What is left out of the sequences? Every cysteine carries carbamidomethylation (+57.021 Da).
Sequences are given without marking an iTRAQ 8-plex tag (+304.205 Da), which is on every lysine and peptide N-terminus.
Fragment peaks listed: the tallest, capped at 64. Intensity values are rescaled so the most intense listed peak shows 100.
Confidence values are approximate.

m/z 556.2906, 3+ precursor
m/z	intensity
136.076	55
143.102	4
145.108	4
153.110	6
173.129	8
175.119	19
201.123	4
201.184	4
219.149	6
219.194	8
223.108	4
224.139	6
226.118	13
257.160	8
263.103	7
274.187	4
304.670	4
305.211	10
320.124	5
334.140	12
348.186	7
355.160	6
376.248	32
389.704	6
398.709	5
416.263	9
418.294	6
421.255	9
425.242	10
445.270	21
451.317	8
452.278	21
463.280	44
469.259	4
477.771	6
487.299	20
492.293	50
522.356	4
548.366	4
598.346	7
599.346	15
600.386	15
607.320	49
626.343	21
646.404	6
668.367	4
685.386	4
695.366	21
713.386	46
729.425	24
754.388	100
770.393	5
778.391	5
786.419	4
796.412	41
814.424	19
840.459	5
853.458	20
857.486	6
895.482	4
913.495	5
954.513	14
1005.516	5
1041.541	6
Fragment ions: 175.119 is y1, 274.187 is y2, 421.255 is y3, 492.293 is y4, 607.320 is y5, 754.388 is y6, 853.458 is y7, 954.513 is y8, 1041.541 is y9, 376.248 is b1, 463.280 is b2, 626.343 is b3, 713.386 is b4, 814.424 is b5, 913.495 is b6, 257.160 is y2-NH3, 445.270 is b2-H2O, 695.366 is b4-H2O, 796.412 is b5-H2O, 895.482 is b6-H2O, 598.346 is a3, 685.386 is a4, 173.129 is int(TV-CO), 201.123 is int(TV), 263.103 is int(FD), 334.140 is int(FDA), 136.076 is Y immonium, 305.211 is tag ion
Possible peptides:
- ASYSTVFDAFVR: 99%
PTMs: only the fixed ones
Theoretical neutral mass: 1665.8669 Da
Precursor error: -10.2 ppm
Explained intensity: 70%
Precursor neutral mass: 1665.850 Da

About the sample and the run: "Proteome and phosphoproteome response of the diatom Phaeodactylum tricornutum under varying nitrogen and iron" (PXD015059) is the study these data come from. This sample is of Phaeodactylum tricornutum origin. Sample details: material: cells. Protease for the digest: trypsin. Recorded on LTQ Orbitrap Velos.